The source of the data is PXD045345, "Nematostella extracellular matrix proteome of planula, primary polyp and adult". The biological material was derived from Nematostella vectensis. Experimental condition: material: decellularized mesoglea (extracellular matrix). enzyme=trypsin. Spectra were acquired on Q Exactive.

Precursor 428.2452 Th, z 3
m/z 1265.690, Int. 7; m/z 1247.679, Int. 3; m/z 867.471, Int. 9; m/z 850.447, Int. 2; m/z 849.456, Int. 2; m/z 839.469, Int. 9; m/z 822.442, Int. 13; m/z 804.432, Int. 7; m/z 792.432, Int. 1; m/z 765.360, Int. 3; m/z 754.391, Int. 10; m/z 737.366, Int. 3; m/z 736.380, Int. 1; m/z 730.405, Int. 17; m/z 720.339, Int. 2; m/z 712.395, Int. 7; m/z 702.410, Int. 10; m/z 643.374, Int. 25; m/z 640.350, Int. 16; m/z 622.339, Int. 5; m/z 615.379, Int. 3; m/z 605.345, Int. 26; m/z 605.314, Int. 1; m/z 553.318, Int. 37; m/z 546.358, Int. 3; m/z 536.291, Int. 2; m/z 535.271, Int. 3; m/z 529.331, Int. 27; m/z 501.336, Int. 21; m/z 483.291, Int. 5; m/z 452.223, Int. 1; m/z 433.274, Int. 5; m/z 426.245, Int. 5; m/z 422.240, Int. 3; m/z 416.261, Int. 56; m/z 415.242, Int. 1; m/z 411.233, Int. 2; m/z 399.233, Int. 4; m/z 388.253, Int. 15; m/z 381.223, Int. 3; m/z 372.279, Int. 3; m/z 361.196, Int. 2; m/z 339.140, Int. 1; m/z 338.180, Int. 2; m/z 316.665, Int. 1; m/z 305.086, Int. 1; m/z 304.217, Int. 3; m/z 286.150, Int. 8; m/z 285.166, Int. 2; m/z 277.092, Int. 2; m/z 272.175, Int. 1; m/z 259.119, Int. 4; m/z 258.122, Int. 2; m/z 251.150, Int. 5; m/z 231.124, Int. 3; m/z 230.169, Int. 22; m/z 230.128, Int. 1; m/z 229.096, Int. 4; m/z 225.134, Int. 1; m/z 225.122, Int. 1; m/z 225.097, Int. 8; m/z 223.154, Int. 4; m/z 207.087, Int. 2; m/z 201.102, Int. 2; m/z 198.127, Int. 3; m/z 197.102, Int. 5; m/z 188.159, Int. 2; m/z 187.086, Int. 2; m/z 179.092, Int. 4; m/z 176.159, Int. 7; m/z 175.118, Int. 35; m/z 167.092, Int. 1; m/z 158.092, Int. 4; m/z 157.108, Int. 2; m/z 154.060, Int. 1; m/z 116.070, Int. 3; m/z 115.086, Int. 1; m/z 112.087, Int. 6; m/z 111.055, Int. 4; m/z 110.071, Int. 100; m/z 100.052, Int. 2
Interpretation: [TMT6plex]-WINSHLQR (confidence 99%)
Modifications: a TMT 6/10/11-plex tag on the N-terminus; Matched intensity: 76%; Organism: Nematostella vectensis; Measured neutral mass: 1281.714 Da
Assignments:
- 110.071: immonium H
- 416.261: y3
- 553.318: y4
- 175.118: y1
- 529.331: b2
- 643.374: b3
- 230.169: whole tag
- 501.336: a2
- 730.405: b4
- 640.350: y5
- 388.253: a1
- 754.391: y6
- 702.410: a4
- 839.469: a5
- 867.471: b5
- 286.150: y2-NH3
- 225.097: internal SH
- 712.395: b4-H2O
- 112.087: immonium R-NH3
- 622.339: y5-H2O
- 251.150: internal HL
- 197.102: internal SH-CO
- 399.233: y3-NH3
- 223.154: internal HL-CO
- 158.092: y1-NH3
- 615.379: a3
- 422.240: precursor-H2O^3+
- 737.366: y6-NH3
- 338.180: internal SHL
- 207.087: internal SH-H2O
- 536.291: y4-NH3
- 849.456: b5-H2O
- 157.108: y1-H2O
- 285.166: y2-H2O
- 339.140: internal NSH
- 452.223: internal INSH
- 736.380: y6-H2O